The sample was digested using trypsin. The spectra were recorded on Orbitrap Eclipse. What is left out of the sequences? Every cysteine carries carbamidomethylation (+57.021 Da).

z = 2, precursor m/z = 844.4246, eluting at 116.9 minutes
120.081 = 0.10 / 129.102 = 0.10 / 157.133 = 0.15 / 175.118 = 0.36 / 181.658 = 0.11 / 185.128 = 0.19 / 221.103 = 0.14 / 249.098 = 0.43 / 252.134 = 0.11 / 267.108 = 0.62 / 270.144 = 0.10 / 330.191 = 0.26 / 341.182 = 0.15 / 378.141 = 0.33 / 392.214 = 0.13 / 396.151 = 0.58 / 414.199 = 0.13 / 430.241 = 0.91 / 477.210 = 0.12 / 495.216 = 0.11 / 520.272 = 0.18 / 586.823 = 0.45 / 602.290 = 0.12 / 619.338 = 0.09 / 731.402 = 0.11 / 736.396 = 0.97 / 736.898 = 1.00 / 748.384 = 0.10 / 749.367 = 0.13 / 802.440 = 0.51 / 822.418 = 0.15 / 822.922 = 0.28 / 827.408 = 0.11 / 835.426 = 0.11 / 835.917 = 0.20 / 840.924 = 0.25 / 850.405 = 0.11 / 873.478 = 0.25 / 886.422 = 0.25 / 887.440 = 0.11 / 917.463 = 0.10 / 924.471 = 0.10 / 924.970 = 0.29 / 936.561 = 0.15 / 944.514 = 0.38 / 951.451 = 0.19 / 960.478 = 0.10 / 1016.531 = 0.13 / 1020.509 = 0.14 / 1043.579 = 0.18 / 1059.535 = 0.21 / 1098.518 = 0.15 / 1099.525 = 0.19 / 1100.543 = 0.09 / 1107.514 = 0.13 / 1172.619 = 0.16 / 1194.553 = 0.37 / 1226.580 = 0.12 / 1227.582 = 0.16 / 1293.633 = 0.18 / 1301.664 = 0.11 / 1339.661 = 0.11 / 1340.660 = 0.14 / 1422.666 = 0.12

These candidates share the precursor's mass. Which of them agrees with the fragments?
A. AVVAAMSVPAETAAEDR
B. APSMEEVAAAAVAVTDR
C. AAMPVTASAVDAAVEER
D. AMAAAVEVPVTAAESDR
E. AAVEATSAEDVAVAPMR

Final answer: B, APSMEEVAAAAVAVTDR. How many b and y ions does each candidate match? 1 for A, 8 for B, 1 for C, 1 for D and 1 for E.

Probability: 0.99
What each peak is: 175.118 y1, 731.402 y7, 802.440 y8, 873.478 y9, 944.514 y10, 1043.579 y11, 1172.619 y12, 1301.664 y13
Likely co-fragmented peptide: LANDPTAPAPDKLQFTTFGDPTGR [z=3] - 185.128 b2, 414.199 b4, 430.241 y4, 602.290 y6, 850.405 y8, 951.451 y9, 1098.518 y10, 1226.580 y11, 1339.661 y12